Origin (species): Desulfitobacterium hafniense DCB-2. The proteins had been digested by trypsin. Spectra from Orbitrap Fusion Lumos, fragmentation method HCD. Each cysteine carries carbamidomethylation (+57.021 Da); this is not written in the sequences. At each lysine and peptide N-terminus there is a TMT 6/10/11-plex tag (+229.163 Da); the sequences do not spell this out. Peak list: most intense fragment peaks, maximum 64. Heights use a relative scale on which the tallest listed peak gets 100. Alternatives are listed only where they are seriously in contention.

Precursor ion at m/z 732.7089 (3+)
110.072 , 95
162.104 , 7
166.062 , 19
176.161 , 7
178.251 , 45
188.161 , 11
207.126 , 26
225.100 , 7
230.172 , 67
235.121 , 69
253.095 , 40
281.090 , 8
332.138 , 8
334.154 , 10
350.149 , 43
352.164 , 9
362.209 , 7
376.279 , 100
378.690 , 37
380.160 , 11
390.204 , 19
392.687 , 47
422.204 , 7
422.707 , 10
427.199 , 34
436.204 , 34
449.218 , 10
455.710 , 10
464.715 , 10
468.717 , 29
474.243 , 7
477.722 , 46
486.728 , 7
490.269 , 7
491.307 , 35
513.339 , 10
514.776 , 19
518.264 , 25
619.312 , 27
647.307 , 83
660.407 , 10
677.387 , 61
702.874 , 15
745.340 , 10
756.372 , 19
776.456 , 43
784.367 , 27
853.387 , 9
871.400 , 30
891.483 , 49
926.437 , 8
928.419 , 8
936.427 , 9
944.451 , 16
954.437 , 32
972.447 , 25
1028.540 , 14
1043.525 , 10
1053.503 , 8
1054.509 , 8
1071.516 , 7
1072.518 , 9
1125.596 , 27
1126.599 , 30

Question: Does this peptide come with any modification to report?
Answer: None.

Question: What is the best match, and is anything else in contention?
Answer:
  CQEHSTVPHDVWDK	0.99

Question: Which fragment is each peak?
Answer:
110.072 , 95 [immonium H]
162.104 , 7 [unassigned]
166.062 , 19 [unassigned]
176.161 , 7 [unassigned]
178.251 , 45 [unassigned]
188.161 , 11 [unassigned]
207.126 , 26 [internal PH-CO]
225.100 , 7 [internal HS]
230.172 , 67 [tag ion]
235.121 , 69 [internal PH]
253.095 , 40 [internal HD]
281.090 , 8 [unassigned]
332.138 , 8 [unassigned]
334.154 , 10 [unassigned]
350.149 , 43 [internal PHD]
352.164 , 9 [internal HDV]
362.209 , 7 [a1]
376.279 , 100 [y1]
378.690 , 37 [unassigned]
380.160 , 11 [unassigned]
390.204 , 19 [b1]
392.687 , 47 [b4²⁺]
422.204 , 7 [unassigned]
422.707 , 10 [unassigned]
427.199 , 34 [b5-H2O²⁺]
436.204 , 34 [b5²⁺]
449.218 , 10 [internal VPHD]
455.710 , 10 [unassigned]
464.715 , 10 [unassigned]
468.717 , 29 [unassigned]
474.243 , 7 [unassigned]
477.722 , 46 [b6-H2O²⁺]
486.728 , 7 [b6²⁺]
490.269 , 7 [a2]
491.307 , 35 [y2]
513.339 , 10 [unassigned]
514.776 , 19 [y6²⁺]
518.264 , 25 [b2]
619.312 , 27 [a3]
647.307 , 83 [b3]
660.407 , 10 [unassigned]
677.387 , 61 [y3]
702.874 , 15 [unassigned]
745.340 , 10 [unassigned]
756.372 , 19 [a4]
776.456 , 43 [y4]
784.367 , 27 [b4]
853.387 , 9 [b5-H2O]
871.400 , 30 [b5]
891.483 , 49 [y5]
926.437 , 8 [unassigned]
928.419 , 8 [unassigned]
936.427 , 9 [unassigned]
944.451 , 16 [a6]
954.437 , 32 [b6-H2O]
972.447 , 25 [b6]
1028.540 , 14 [y6]
1043.525 , 10 [a7]
1053.503 , 8 [b7-H2O]
1054.509 , 8 [b7-H2O M+1]
1071.516 , 7 [b7]
1072.518 , 9 [unassigned]
1125.596 , 27 [y7]
1126.599 , 30 [y7 M+1]

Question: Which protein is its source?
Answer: Nitrilase/cyanide hydratase and apolipoprotein N-acyltransferase (Dhaf_0304, B8G0V2), residues 138 to 151.